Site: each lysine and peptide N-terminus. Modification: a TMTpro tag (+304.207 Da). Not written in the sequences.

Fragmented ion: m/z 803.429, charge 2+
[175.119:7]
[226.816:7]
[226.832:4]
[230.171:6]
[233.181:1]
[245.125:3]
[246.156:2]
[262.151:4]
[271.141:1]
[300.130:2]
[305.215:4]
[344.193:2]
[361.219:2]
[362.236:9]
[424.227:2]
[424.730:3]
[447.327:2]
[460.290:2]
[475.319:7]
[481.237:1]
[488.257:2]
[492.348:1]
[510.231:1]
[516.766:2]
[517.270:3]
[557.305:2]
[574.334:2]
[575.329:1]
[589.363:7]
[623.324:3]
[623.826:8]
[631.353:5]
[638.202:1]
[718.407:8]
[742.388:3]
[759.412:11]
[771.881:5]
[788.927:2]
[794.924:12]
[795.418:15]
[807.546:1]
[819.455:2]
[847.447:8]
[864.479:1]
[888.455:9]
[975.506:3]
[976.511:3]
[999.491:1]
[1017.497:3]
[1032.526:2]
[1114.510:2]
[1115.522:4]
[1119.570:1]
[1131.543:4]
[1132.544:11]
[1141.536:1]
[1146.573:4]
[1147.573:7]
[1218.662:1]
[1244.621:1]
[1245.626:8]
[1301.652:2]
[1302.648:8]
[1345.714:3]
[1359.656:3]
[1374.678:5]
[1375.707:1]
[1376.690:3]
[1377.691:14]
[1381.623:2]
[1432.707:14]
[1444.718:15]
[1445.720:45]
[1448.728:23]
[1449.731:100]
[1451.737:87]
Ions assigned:
175.119  y1
262.151  y2
361.219  y3
460.290  y4
574.334  y5
631.353  y6
759.412  y7
888.455  y8
1017.497  y9
1131.543  y10
1244.621  y11
362.236  b1
475.319  b2
589.363  b3
718.407  b4
847.447  b5
975.506  b6
1032.526  b7
1146.573  b8
245.125  y2-NH3
344.193  y3-NH3
557.305  y5-NH3
742.388  y7-NH3
999.491  y9-H2O
1114.510  y10-NH3
447.327  a2
819.455  a5
794.924  parent-NH3++
271.141  internal GNV
300.130  internal QGN
305.215  cleaved tag
795.418  parent-NH3++ M+1
976.511  b6 M+1
ID: GLNEEQGNVVSR
Posterior probability: 99%
Lower-ranked matches: n/a
Explained intensity: 27%
Bond coverage: 11 of 11
Order not shown by the fragments: none

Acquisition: Protease: trypsin. These spectra were measured on Orbitrap Fusion Lumos.